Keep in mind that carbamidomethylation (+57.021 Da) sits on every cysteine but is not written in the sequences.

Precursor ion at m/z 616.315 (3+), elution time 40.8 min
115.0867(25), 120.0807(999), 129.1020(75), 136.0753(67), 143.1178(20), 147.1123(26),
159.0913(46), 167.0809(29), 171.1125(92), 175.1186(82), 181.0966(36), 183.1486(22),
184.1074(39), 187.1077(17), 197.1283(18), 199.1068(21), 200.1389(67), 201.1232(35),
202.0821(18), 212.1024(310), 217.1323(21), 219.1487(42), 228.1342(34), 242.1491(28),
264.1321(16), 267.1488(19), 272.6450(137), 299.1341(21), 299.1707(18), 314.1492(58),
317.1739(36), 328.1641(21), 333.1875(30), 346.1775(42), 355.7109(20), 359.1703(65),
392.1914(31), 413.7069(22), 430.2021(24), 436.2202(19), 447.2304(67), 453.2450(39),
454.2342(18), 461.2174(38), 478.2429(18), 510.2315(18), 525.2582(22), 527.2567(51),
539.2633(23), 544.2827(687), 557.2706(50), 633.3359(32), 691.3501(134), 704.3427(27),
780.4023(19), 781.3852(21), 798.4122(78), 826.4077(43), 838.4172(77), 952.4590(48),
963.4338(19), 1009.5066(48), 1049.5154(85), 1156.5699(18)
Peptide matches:
1. IGAPNPTFPNFFPNSAR: high, 99%
Chemical formula: C86H123N23O23; Calculated monoisotopic mass: 1845.9162 Da; Intensity explained: 79%; Protein match: Glutaminyl-peptide cyclotransferase (QPCT, Q16769); Residues the ladder does not order: I1-G2, P4-N5, P6-F8, S15-A16
Fragment ions: y1 = 175.12; y3 = 333.19; y4 = 447.23; y5 = 544.28; y5++ = 272.65; y6 = 691.35; y6++ = 346.18; y7 = 838.42; y8 = 952.46; y9 = 1049.52; y9++ = 525.26; b2 = 171.11; b3 = 242.15; b5 = 453.25; b8 = 798.41; b10 = 1009.51; b11 = 1156.57; y4-NH3 = 430.20; y5-NH3 = 527.26; y5-NH3++ = 264.13; b5-NH3 = 436.22; b7-H2O = 633.34; b8-H2O = 780.40; b8-NH3 = 781.39; a2 = 143.12; internal-PT-H2O = 181.10; internal-PN-CO = 184.11; internal-PT = 199.11; internal-NS = 202.08; internal-PN = 212.10; internal-PNS = 299.13; internal-FPN = 359.17; internal-PNPTF = 557.27; internal-PTFPNF = 704.34; Imm-F = 120.08

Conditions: organism=Homo sapiens. Experimental condition: material: urine; clinical group: healthy; extract: protein fraction (ultrafiltration retentate, digested); fraction: fraction 3-5; method: LC-MS/MS, Q Exactive. Ions fragmented via HCD.